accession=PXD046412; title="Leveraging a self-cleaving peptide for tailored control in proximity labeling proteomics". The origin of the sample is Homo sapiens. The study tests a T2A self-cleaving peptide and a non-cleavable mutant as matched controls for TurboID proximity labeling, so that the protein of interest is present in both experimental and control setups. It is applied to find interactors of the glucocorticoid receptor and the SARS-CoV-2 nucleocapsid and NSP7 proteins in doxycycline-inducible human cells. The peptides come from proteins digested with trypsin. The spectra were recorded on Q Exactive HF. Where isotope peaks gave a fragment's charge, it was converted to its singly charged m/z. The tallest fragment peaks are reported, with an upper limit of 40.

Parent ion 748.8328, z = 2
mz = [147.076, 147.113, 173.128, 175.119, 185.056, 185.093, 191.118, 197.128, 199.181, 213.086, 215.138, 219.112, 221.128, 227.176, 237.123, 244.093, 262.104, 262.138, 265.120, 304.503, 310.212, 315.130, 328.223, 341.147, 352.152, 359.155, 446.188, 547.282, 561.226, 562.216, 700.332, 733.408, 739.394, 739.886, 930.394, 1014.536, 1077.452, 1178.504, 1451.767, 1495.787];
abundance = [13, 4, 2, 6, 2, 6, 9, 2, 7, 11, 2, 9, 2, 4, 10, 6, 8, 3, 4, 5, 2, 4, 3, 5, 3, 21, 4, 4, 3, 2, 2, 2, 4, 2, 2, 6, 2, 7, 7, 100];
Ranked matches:
1. IITYNEAMDSPDQ (99%)
Modifications: none | Error: +0.6 ppm | Backbone bonds with an ion: 6 of 12 | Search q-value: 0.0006 | Source protein: FMR1-interacting protein NUFIP2 (NUFIP2, Q7Z417) | Organism: Homo sapiens | Order not fixed by the main ion series: Y4-D9
Assignments: 147.076 y1, 199.181 a2, 227.176 b2, 244.093 y2-H2O, 262.104 y2, 310.212 b3-H2O, 315.130 NEA internal, 328.223 b3, 341.147 y3-H2O, 359.155 y3, 446.188 y4